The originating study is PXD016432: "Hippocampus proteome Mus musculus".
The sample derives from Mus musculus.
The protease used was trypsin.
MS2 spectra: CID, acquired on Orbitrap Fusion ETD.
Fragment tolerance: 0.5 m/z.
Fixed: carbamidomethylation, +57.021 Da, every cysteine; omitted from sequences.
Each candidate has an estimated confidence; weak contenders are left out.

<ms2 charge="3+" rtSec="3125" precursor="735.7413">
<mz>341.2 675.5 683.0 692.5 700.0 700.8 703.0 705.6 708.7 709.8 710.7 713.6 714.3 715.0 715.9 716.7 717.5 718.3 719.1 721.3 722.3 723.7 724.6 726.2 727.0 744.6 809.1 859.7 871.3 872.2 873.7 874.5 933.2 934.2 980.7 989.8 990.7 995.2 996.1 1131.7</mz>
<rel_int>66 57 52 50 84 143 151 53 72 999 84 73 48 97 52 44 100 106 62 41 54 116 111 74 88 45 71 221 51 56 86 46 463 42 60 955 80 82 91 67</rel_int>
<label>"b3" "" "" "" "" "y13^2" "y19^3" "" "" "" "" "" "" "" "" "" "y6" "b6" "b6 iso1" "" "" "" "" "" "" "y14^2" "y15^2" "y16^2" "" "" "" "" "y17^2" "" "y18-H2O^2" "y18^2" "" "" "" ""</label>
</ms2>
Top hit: VKLFTESTGVLALEDKELGR (fairly high)
PTMs: none; Calculated mass: 2204.2052 Da; Mass error: -1.4 ppm; Share of listed intensity explained: 46%; Bonds covered: 8 of 19; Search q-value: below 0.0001; Neutral mass: 2204.202 Da; Order not shown by the fragments: T8-E14, D15-R20